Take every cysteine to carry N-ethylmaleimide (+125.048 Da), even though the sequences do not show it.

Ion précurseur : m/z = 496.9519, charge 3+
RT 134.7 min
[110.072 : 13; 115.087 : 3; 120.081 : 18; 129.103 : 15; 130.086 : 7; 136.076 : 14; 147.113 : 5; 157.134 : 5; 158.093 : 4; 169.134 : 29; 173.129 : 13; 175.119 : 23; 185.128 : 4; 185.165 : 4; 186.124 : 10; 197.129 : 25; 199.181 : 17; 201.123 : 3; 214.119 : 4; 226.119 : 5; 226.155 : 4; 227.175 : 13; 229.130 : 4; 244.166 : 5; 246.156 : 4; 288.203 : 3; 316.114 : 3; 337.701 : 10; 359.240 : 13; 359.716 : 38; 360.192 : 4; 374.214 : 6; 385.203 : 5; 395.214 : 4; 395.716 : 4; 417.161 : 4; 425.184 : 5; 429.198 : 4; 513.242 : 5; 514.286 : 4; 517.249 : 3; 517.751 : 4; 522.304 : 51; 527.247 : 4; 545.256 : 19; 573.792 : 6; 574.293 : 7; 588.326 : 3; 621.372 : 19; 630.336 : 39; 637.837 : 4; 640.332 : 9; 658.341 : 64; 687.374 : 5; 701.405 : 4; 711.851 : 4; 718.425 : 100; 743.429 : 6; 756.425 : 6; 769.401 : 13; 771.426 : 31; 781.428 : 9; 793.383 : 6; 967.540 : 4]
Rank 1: KTGEEILPVYLAR (confidence 0.99)
Modified residues: none
Molecular formula: C68H113N17O20
Bond coverage: 8 of 12
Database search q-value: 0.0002
Order not shown by the fragments: K1-E5
Fragment assignments: Imm-Y (136.076); int(LA-CO) (157.134); y1-NH3 (158.093); int(PV-CO) (169.134); y1 (175.119); int(LA) (185.128); int(PV) (197.129); int(IL-CO) (199.181); int(IL) (227.175); y2-NH3 (229.130); y2 (246.156); int(GEE) (316.114); y3 (359.240); y6++ (359.716); int(PVY) (360.192); int(TGEE) (417.161); int(GEEI) (429.198); y4 (522.304); b5-H2O (527.247); b5 (545.256); y5 (621.372); b6-H2O (640.332); b6 (658.341); y6-NH3 (701.405); y6 (718.425); a7 (743.429); b7 (771.426); b9 (967.540)

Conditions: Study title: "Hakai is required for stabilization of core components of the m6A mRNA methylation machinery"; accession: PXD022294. In terms of species, the sample is from Drosophila melanogaster. Recorded for this sample: strain: S2R+; material: cells; genotype: control knockdown (lacZ dsRNA). The proteins underwent trypsin digestion. The spectra come from Q Exactive Plus, and fragmentation was by HCD.